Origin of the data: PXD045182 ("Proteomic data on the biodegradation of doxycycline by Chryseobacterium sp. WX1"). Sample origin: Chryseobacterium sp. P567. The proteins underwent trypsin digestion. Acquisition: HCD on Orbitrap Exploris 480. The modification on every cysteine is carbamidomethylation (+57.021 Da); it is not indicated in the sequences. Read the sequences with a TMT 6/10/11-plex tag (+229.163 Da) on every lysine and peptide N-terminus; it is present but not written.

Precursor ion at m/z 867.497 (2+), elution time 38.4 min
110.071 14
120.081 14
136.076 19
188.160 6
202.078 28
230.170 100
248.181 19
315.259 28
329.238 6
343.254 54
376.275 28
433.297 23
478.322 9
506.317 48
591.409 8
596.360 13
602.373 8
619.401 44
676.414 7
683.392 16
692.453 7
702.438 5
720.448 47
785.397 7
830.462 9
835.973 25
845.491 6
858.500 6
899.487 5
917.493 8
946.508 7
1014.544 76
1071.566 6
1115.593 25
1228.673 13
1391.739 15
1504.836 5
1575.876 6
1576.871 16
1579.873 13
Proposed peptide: LYLTPSFSYGK 99%
Mods: only the fixed ones; Chemical formula: C78[13C]8H130N14[15N]2O21; Protein: Patatin (EU348_21350, A0A411DT57); Residues: 724-734; Order taken from the database: none
Labelled peaks: 376.275 y1 | 433.297 y2 | 596.360 y3 | 683.392 y4 | 830.462 y5 | 917.493 y6 | 1014.544 y7 | 1115.593 y8 | 1228.673 y9 | 1391.739 y10 | 343.254 b1 | 506.317 b2 | 619.401 b3 | 720.448 b4 | 899.487 y6-H2O | 702.438 b4-H2O | 315.259 a1 | 478.322 a2 | 591.409 a3 | 692.453 a4 | 858.500 precursor-H2O 2+ | 120.081 Imm-F | 136.076 Imm-Y | 230.170 whole tag